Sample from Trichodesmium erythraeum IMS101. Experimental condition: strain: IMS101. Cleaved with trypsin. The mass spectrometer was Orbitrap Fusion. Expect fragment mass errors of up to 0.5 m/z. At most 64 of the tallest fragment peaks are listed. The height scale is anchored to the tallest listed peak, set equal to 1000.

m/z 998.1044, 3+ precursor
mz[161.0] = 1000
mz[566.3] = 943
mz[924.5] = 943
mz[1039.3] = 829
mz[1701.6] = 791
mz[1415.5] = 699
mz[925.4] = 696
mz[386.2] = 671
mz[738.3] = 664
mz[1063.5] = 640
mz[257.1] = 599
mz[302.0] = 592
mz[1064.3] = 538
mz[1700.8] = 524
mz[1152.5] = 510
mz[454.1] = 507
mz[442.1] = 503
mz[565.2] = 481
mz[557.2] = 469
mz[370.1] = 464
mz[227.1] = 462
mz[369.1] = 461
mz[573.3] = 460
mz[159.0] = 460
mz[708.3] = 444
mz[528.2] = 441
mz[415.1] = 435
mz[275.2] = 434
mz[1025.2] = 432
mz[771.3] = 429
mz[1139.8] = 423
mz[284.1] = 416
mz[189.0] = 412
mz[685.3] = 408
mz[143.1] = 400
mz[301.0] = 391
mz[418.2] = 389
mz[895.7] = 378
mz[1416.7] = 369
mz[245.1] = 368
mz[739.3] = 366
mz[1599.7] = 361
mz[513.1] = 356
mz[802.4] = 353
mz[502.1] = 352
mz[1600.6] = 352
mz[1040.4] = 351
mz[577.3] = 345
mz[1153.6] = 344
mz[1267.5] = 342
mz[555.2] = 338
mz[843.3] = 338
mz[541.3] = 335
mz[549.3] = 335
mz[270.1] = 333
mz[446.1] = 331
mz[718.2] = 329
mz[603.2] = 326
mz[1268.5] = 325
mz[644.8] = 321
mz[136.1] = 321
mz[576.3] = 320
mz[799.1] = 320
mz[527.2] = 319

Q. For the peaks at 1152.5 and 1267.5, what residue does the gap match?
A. Difference 115.0, in line with aspartate (D) (residue mass 115.0).

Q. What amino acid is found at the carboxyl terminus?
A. K, lysine.

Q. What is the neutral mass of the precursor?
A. 2991.291 Da = 3 × (m/z − 1.00728).

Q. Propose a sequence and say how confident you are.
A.
#1 GMEDGIDEGMSAVTGQFDIDWGDYQKK (prob. 0.99)

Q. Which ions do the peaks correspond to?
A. 275.2 y2 | 566.3 y4 | 738.3 y6 | 924.5 y7 | 1039.3 y8 | 1152.5 y9 | 1267.5 y10 | 1599.7 y13 | 1700.8 y14 | 189.0 b2 | 603.2 b6 | 718.2 b7 | 415.1 b4-H2O | 161.0 a2 | 136.1 Y immonium | 159.0 W immonium | 739.3 y6 13C | 925.4 y7 13C | 1040.4 y8 13C | 1153.6 y9 13C | 1268.5 y10 13C | 1600.6 y13 13C